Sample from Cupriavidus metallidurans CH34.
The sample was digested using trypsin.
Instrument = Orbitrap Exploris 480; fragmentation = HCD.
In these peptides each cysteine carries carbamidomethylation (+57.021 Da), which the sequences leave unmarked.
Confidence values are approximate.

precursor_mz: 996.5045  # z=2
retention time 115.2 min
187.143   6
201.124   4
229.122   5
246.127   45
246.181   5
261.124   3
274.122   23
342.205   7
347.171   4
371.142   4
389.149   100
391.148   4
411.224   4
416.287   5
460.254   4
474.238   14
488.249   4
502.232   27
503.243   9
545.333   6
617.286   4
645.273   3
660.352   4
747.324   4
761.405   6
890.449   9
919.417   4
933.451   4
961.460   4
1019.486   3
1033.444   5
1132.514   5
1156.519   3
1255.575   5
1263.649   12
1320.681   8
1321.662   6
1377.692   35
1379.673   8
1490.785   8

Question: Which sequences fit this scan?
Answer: CIDLIGGPYIETDEAVVK
Confidence: almost certain

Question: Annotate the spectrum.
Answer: 246.127 = a2 | 246.181 = y2 | 261.124 = int PY | 274.122 = b2 | 342.205 = int IDL | 371.142 = b3-H2O | 389.149 = b3 | 416.287 = y4 | 474.238 = a4 | 502.232 = b4 | 545.333 = y5 | 660.352 = y6 | 761.405 = y7 | 890.449 = y8 | 1263.649 = y11 | 1320.681 = y12 | 1377.692 = y13 | 1490.785 = y14